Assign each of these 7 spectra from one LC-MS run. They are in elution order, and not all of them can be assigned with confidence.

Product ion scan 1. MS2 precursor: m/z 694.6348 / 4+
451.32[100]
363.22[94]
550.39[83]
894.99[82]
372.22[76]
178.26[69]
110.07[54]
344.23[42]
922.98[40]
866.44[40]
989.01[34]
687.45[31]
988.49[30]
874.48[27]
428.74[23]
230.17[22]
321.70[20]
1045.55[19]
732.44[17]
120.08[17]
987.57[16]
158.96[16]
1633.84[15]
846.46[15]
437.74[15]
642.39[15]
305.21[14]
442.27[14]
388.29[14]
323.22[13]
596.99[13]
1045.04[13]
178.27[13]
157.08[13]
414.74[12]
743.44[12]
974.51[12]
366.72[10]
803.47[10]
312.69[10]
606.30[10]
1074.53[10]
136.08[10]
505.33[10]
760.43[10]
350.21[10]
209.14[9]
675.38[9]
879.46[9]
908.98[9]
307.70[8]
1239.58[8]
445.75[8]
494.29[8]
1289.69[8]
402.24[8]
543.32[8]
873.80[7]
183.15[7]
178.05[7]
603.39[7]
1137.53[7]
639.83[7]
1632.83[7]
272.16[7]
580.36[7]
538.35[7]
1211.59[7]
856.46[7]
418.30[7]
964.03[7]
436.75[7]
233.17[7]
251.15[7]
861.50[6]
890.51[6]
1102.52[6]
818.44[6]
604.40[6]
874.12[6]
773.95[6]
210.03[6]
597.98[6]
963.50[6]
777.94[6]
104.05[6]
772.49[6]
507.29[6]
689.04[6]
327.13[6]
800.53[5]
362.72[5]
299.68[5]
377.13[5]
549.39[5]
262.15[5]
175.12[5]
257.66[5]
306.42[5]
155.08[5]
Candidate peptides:
  (tmtpro)-HTVTMIPGDGIGPELMLHVK(tmtpro) + a sodium ion in place of a proton (+21.982 Da) (site open) (confidence 90%)
Marked peaks: 104.05 immonium M, 110.07 immonium H, 155.08 internal PG, 251.15 internal LH, 272.16 b2^2, 305.21 tag ion, 312.69 b3-H2O^2, 321.70 b3^2, 327.13 internal PGDG, 344.23 y3^2, 363.22 b4-H2O^2, 372.22 b4^2, 428.74 b5-H2O^2, 437.74 b5^2, 442.27 b1, 451.32 y1, 494.29 b6^2, 507.29 y11^3, 543.32 b2, 550.39 y2, 596.99 y14^3, 606.30 internal PE(na)LML, 642.39 b3, 675.38 y9^2, 687.45 y3, 743.44 b4, 760.43 y11^2, 800.53 y4, 846.46 y13^2, 856.46 b5-H2O, 866.44 b14^2, 874.48 b5, 894.99 y14^2, 922.98 b15^2, 987.57 b6, 1045.04 b17^2, 1045.55 b17^2 M+1

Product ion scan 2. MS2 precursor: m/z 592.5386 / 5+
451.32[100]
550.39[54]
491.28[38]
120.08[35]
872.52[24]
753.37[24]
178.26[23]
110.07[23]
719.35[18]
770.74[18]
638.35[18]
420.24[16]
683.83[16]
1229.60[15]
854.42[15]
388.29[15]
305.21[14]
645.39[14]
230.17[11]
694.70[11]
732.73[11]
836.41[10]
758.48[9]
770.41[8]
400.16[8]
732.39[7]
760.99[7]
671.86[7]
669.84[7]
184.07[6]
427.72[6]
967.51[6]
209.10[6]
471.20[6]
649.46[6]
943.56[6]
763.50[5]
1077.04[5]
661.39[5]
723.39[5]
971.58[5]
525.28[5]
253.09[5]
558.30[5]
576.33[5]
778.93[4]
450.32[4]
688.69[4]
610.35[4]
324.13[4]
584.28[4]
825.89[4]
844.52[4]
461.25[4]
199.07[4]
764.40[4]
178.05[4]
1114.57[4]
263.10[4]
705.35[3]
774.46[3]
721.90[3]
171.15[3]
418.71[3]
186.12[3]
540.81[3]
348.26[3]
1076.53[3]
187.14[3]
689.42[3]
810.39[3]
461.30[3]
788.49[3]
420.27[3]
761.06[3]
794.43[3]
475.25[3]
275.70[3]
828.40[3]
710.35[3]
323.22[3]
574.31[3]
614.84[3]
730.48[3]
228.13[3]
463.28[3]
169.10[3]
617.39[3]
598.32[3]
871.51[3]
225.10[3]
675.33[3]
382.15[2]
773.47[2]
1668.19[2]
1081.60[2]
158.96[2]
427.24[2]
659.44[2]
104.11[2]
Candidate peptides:
  (tmtpro)-DAFDTLFDHAPDK(tmtpro)LNVVK(tmtpro) picked at isotope +1 (confidence 99%)
Marked peaks: 110.07 immonium H, 120.08 immonium F, 169.10 internal AP, 209.10 internal HA, 225.10 internal DH-CO, 228.13 internal LN, 253.09 internal DH, 263.10 internal FD, 275.70 y2^2, 305.21 tag ion, 324.13 internal DHA, 400.16 internal FDH, 420.24 b1, 451.32 y1, 463.28 a2, 471.20 internal FDHA, 491.28 b2, 550.39 y2, 610.35 a3, 638.35 b3, 645.39 internal PDK(tmtpro), 649.46 y3, 683.83 b9^2, 694.70 b13^3, 710.35 b10-H2O^2, 719.35 b10^2, 732.39 b14^3, 732.73 b14^3 M+1, 753.37 b4, 758.48 internal PDK(tmtpro)L, 760.99 y8^2, 763.50 y4, 770.41 b15^3, 770.74 b15^3 M+1, 836.41 b5-H2O, 854.42 b5, 872.52 internal PDK(tmtpro)LN, 967.51 b6, 971.58 internal PDK(tmtpro)LNV, 1114.57 b7, 1229.60 b8

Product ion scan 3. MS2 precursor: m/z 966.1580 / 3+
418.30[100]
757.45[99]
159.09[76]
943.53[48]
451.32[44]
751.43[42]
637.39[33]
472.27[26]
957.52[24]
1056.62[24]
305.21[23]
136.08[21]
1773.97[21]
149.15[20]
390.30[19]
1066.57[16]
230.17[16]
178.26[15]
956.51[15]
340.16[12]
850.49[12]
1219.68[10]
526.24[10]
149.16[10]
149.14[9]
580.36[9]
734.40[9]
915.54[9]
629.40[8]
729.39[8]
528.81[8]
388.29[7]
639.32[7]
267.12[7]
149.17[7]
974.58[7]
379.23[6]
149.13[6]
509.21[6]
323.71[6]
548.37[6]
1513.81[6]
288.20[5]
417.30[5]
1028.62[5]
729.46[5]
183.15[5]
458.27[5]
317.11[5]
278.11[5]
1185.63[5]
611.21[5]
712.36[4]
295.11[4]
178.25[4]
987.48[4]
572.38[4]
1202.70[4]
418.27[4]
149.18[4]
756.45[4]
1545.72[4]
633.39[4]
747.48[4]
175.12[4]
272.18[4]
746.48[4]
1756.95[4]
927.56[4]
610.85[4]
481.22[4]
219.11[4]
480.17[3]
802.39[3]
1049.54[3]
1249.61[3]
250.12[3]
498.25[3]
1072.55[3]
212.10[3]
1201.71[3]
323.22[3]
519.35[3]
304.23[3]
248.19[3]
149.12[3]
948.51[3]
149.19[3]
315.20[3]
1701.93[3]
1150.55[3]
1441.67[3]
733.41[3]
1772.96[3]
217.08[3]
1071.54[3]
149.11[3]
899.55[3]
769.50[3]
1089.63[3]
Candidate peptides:
  (tmtpro)-LPGGQWIYMSDNYTDVNGEK(tmtpro) picked at isotope +1 (confidence 99%)
Marked peaks: 136.08 immonium Y, 159.09 immonium W, 212.10 internal PGG, 217.08 internal TD, 250.12 internal NY-CO, 267.12 internal YM-CO, 278.11 internal NY, 295.11 internal YM, 305.21 tag ion, 317.11 internal SDN, 340.16 internal PGGQ, 390.30 a1, 418.30 b1, 451.32 y1, 480.17 internal SDNY, 526.24 internal PGGQW, 572.38 b3, 580.36 y2, 629.40 b4, 637.39 y3, 639.32 internal PGGQWI, 729.46 a5, 733.41 y4-H2O, 734.40 y4-NH3, 751.43 y4, 757.45 b5, 850.49 y5, 915.54 a6, 943.53 b6, 948.51 y6-NH3, 1028.62 a7, 1049.54 y7-NH3, 1056.62 b7, 1066.57 y7, 1219.68 b8, 1441.67 y10-NH3

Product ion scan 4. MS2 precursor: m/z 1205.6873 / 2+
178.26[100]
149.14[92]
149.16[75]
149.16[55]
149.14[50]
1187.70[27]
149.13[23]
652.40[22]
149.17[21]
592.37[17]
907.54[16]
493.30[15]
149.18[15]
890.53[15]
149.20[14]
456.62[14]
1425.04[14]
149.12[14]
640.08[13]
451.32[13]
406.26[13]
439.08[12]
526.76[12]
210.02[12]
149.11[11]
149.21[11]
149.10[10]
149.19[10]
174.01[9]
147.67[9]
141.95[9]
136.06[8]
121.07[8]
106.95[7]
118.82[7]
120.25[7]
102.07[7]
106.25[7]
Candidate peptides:
  (tmtpro)-TSVTLTWEPPLLDGGSK(tmtpro) picked at isotope +1 (confidence 85%)
Marked peaks: 406.26 b1, 451.32 y1, 493.30 b2, 592.37 b3, 652.40 y4, 907.54 b6, 1187.70 y9

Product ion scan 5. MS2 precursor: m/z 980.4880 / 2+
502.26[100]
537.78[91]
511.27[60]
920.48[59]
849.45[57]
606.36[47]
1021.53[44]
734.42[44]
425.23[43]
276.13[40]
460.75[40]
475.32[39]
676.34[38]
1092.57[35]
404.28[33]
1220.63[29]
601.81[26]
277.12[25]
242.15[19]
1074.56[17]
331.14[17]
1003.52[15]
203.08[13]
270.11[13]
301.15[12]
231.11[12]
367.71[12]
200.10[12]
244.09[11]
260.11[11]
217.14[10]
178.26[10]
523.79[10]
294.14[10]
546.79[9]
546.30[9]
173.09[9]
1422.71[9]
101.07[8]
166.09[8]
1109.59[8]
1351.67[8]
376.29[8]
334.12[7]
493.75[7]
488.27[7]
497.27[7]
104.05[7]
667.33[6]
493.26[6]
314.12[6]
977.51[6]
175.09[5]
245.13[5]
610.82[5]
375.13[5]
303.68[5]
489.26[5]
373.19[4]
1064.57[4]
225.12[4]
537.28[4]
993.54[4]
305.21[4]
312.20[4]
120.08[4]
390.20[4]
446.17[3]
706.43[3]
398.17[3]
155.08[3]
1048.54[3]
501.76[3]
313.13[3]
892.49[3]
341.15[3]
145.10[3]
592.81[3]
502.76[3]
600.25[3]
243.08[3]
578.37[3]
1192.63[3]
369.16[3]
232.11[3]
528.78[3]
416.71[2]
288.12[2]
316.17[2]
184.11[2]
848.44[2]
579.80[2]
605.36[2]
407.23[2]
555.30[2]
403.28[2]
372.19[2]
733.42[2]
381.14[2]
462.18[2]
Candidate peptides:
  (tmtpro)-VAMQDATAQMAMLQF (confidence 99%)
Marked peaks: 101.07 immonium Q, 104.05 immonium M, 120.08 immonium F, 166.09 y1, 270.11 internal DAT-H2O, 276.13 y2-H2O, 277.12 y2-NH3, 288.12 internal DAT, 294.14 y2, 301.15 internal TAQ, 305.21 tag ion, 316.17 internal AML, 331.14 internal AMQ, 334.12 internal MAM, 372.19 internal ATAQ, 373.19 internal MLQ, 375.13 internal MQD, 376.29 a1, 390.20 y3-NH3, 404.28 b1, 407.23 y3, 446.17 internal AMQD, 462.18 internal QMAM, 475.32 b2, 578.37 a3, 606.36 b3, 706.43 a4, 734.42 b4, 849.45 b5, 892.49 a6, 920.48 b6, 993.54 a7, 1003.52 b7-H2O, 1021.53 b7, 1064.57 a8, 1074.56 b8-H2O, 1092.57 b8, 1192.63 a9, 1220.63 b9, 1351.67 b10, 1422.71 b11

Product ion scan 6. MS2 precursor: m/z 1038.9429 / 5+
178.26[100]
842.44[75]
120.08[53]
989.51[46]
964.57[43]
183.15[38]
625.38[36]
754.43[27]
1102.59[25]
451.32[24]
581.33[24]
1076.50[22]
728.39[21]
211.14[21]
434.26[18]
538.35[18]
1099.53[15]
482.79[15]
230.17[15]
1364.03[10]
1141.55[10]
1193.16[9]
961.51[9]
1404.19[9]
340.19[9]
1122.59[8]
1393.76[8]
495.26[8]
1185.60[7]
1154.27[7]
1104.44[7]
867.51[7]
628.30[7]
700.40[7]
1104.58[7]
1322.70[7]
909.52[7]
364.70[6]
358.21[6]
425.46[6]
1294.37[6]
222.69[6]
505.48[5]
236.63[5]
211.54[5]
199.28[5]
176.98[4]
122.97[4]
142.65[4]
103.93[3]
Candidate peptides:
  (tmtpro)-EFFNFLPLSSQDPAPIREC(cam)HDPSDRLVPELDTVVPLESSK(tmtpro) picked at isotope +1 (confidence 85%)
Marked peaks: 120.08 immonium F, 183.15 internal LP-CO, 211.14 internal LP, 340.19 internal PEL, 358.21 internal FLP, 434.26 b1, 451.32 y1, 482.79 y6^2, 538.35 y2, 581.33 b2, 625.38 y3, 628.30 internal PLSSQD, 700.40 a3, 728.39 b3, 754.43 y4, 842.44 b4, 867.51 y5, 961.51 a5, 964.57 y6, 989.51 b5, 1102.59 b6, 1154.27 y28^3, 1193.16 y19^2

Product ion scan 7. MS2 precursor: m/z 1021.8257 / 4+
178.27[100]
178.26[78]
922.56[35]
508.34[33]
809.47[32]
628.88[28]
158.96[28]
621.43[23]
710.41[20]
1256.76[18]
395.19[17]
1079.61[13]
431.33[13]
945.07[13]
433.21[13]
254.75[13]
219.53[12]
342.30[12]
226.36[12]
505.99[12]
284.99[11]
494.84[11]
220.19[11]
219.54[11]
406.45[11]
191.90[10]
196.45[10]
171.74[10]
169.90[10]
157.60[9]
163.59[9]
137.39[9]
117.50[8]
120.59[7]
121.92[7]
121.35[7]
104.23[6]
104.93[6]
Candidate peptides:
  (tmtpro)-YLEVIPFSDIK(tmtpro)DEAGNN(deam)VLTPPEAIQLGK(tmtpro) (confidence 30%)
  (tmtpro)-YLEVIPFSDIK(tmtpro)DEAGN(deam)NVLTPPEAIQLGK(tmtpro) (confidence 30%)
  (tmtpro)-YLEVIPFSDIK(tmtpro)DEAGNNVLTPPEAIQLGK(tmtpro) picked at isotope +1 (confidence 30%)
Marked peaks, assuming the first: 395.19 internal PPEA, 508.34 y2, 621.43 y3, 628.88 y9^2, 710.41 b3, 809.47 b4, 922.56 b5, 1079.61 b13^2, 1256.76 y9

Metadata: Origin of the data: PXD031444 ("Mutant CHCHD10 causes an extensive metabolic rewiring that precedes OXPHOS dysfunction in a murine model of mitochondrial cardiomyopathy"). Sample source (organism): Mus musculus. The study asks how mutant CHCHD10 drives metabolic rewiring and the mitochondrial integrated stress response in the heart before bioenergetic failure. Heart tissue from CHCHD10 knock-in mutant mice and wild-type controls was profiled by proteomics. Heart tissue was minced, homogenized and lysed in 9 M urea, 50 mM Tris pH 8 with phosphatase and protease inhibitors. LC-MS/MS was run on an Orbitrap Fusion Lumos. Sample details: material: heart. The peptides come from proteins digested with trypsin. Spectra from Orbitrap Fusion Lumos, fragmentation method HCD.